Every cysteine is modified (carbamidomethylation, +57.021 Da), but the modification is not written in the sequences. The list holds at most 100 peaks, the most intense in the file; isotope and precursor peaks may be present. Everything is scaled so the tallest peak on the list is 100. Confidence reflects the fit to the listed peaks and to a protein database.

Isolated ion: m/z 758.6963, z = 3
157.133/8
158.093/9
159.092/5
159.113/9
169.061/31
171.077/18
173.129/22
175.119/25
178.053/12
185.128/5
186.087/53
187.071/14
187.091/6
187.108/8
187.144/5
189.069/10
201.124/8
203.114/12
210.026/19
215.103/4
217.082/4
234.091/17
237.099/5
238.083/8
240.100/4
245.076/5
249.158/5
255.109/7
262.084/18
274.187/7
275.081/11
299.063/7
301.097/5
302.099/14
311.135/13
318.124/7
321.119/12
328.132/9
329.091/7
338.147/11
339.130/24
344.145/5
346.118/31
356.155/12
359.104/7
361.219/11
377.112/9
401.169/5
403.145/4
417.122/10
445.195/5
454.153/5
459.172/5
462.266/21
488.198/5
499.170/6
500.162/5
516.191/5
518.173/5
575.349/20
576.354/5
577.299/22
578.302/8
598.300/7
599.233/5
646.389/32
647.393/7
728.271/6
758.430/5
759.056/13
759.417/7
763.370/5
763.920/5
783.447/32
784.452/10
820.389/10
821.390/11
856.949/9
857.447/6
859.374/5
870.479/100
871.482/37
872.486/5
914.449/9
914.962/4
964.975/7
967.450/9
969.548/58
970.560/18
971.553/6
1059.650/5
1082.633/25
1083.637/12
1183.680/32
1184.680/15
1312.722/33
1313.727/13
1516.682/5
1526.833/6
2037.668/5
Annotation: 175.119 [y1 +R], 274.187 [y2 +V], 361.219 [y3 +S], 462.266 [y4 +T], 575.349 [y5 +L], 646.389 [y6 +A], 783.447 [y7 +H], 870.479 [y8 +S], 969.548 [y9 +V], 1082.633 [y10 +L], 1183.680 [y11 +T], 1312.722 [y12 +E], 1526.833 [y14 +DV], 763.920 [y14²⁺], 856.949 [y16²⁺ +GE], 914.449 [y17²⁺ +N(+0.98)], 964.975 [y18²⁺ +T], 186.087 [b2 +AN], 346.118 [b3 +C], 169.061 [b2-NH3], 329.091 [b3-NH3], 158.093 [a2], 318.124 [a3], 157.133 [internal AL-CO], 159.113 [internal VS-CO], 185.128 [internal AL], 187.071 [internal GE], 187.108 [internal VS], 215.103 [internal DV], 217.082 [internal TN(+0.98)], 234.091 [internal CT-CO], 245.076 [internal ED], 262.084 [internal CT], 275.081 [internal NC], 302.099 [internal N(+0.98)GE], 344.145 [internal EDV], 359.104 [internal CTN(+0.98)-H2O], 377.112 [internal CTN(+0.98)], 401.169 [internal GEDV], 403.145 [internal TN(+0.98)GE], 445.195 [internal DVET], 187.091 [b2 M+1], 576.354 [y5 M+1], 647.393 [y6 M+1], 784.452 [y7 M+1], 857.447 [y16²⁺ M+1], 871.482 [y8 M+1], 872.486 [y8 M+2], 1083.637 [y10 M+1], 1184.680 [y11 M+1], 1313.727 [y12 M+1]
Ranking:
1. ANCTN(+0.98)GEDVETLVSHALTSVR, probability 0.99
Chemical formula: C92H152N28O37S
Calculated monoisotopic mass: 2273.0594 Da
Matched intensity: 66%
Backbone bonds with an ion: 17 of 20
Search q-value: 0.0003
Protein match: [acyl-carrier-protein] S-malonyltransferase (LtaPh_3535100, A0A640KTC9)
Position in protein: 253-273
Organism: Leishmania tarentolae

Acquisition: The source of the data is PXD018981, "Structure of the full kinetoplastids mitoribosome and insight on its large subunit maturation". Species listed for the study: Leishmania tarentolae and Trypanosoma cruzi cruzi. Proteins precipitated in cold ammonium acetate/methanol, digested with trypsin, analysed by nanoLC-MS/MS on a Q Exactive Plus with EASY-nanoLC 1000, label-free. Protease used: trypsin. Fragmentation used: HCD.